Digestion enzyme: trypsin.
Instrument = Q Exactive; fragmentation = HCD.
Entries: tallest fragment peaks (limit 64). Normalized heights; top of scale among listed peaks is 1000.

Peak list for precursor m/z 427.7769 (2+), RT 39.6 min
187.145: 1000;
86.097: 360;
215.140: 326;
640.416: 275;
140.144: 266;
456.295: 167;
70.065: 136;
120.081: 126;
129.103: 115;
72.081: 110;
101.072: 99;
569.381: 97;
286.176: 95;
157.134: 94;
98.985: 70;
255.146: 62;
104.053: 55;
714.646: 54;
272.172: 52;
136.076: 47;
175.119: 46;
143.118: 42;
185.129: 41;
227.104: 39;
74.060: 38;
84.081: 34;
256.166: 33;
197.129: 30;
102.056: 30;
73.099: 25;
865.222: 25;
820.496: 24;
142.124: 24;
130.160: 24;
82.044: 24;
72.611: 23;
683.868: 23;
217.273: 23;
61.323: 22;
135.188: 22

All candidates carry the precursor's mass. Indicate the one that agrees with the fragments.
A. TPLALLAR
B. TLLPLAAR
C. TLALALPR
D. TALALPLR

Choice C (TLALALPR).

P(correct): 0.99
Fragment annotation:
  175.119 y(1) +R
  272.172 y(2) +P
  456.295 y(4) +AL
  569.381 y(5) +L
  640.416 y(6) +A
  215.140 b(2) +TL
  286.176 b(3) +A
  255.146 y(2)-NH3
  197.129 b(2)-H2O
  74.060 a(1)
  187.145 a(2)
  157.134 int. LA-CO
  185.129 int. LA
  256.166 int. ALA
  70.065 imm. P
  86.097 imm. L/I